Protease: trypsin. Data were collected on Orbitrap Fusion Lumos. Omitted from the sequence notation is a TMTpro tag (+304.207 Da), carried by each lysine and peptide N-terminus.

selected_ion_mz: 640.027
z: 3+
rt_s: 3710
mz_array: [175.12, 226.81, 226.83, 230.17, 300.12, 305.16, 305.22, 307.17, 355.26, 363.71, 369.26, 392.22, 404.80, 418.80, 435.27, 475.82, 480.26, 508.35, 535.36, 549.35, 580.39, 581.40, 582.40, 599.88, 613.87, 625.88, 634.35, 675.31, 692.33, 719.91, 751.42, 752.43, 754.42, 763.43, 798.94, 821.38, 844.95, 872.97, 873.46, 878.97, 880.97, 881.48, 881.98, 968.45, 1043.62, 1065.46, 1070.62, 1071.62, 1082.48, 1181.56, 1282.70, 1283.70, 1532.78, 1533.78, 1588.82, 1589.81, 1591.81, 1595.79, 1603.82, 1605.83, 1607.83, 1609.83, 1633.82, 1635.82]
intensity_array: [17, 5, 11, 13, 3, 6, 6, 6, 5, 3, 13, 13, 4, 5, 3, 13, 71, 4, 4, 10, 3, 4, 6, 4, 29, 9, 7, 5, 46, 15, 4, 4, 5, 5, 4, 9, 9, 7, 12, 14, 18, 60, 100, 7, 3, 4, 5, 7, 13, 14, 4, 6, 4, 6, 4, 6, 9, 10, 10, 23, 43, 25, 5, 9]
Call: KVNFEPDSAFR [very strong]
PTMs: only the fixed ones; Share of listed intensity explained: 38%; Bond coverage: 9 of 10; Measured neutral mass: 1917.059 Da
Fragment ions: [(480.26, "y4+"), (692.33, "y6+"), (613.87, "b5++"), (175.12, "y1+"), (719.91, "b7++"), (1181.56, "y10+"), (1082.48, "y9+"), (369.26, "b1++"), (475.82, "b3++"), (549.35, "b4++"), (821.38, "y7+"), (968.45, "y8+"), (634.35, "prec-NH3+++"), (305.16, "y2-NH3+"), (305.22, "cleaved tag"), (763.43, "b8++"), (418.80, "b2++"), (675.31, "y6-NH3+"), (754.42, "b8-H2O++"), (798.94, "b9++"), (1065.46, "y9-NH3+"), (300.12, "int PDS")]